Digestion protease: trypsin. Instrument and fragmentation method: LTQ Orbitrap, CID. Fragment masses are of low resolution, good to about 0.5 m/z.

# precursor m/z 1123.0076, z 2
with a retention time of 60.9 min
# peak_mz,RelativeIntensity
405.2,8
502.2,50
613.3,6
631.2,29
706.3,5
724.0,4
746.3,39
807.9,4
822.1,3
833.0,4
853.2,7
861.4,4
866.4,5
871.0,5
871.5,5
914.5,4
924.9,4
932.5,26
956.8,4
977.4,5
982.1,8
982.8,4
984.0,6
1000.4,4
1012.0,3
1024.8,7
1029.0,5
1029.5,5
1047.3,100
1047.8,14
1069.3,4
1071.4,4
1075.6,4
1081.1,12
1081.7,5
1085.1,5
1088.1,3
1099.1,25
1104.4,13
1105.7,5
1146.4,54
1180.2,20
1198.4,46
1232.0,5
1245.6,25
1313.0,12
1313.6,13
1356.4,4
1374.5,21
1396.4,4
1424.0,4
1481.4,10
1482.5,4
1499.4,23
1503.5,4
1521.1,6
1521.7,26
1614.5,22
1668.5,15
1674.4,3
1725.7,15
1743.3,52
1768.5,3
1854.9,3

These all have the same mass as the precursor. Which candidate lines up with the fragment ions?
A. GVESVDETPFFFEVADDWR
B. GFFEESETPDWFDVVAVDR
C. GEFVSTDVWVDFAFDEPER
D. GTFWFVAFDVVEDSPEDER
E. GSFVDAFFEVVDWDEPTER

Candidate E, GSFVDAFFEVVDWDEPTER.

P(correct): 0.99
Peak labels:
- y3, 405.2
- y4, 502.2
- y5, 631.2
- y6, 746.3
- y7, 932.5
- y8, 1047.3
- y9, 1146.4
- y10, 1245.6
- y11, 1374.5
- y12, 1521.7
- y13, 1668.5
- y15, 1854.9
- y16++, 977.4
- b8, 871.5
- b9, 1000.4
- b11, 1198.4
- b12, 1313.6
- b13, 1499.4
- b14, 1614.5
- b15, 1743.3
- y5-H2O, 613.3
- y12-H2O, 1503.5
- b7-H2O, 706.3
- b8-H2O, 853.2
- b15-H2O, 1725.7
- a10, 1071.4